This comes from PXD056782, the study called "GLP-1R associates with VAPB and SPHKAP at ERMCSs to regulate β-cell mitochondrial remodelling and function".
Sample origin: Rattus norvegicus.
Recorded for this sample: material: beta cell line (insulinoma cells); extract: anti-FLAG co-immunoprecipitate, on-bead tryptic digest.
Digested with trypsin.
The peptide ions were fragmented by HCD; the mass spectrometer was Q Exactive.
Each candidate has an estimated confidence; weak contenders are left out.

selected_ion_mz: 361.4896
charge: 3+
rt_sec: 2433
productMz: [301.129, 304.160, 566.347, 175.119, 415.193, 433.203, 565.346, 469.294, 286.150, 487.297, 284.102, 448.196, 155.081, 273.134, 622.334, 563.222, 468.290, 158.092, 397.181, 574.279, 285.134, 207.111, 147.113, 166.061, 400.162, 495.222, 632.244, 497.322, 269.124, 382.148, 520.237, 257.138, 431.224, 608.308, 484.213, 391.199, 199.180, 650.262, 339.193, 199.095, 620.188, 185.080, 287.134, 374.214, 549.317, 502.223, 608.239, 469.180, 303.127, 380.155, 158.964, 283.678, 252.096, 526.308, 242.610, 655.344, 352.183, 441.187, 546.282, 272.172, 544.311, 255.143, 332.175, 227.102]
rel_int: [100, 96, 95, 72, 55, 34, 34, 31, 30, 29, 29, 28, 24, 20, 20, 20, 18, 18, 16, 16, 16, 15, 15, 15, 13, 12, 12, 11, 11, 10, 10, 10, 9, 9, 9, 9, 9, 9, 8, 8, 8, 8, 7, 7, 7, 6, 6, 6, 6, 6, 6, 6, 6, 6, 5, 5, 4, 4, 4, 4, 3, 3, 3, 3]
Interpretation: YHFDSEER
How sure: secure, 99%
Chemical formula: C47H63N13O17; Monoisotopic mass: 1081.4465 Da; Mass error: +0.4 ppm; Intensity explained: 48%; Source protein: Paternally-expressed gene 3 protein (Peg3, A0A8I5Y6D0); Protein positions: 351-358; Taxon: Rattus norvegicus; Residues whose order the peaks leave open: Y1-H2
Annotated peaks: {"b2": 301.129, "y2": 304.160, "y1": 175.119, "y3-18": 415.193, "y3": 433.203, "y2-18": 286.150, "b3": 448.196, "a2": 273.134, "b4": 563.222, "y1-17": 158.092, "int HF": 285.134, "int HFD": 400.162, "b5-18": 632.244, "y4": 520.237, "int HF-28": 257.138, "y2-17": 287.134, "y4-18": 502.223}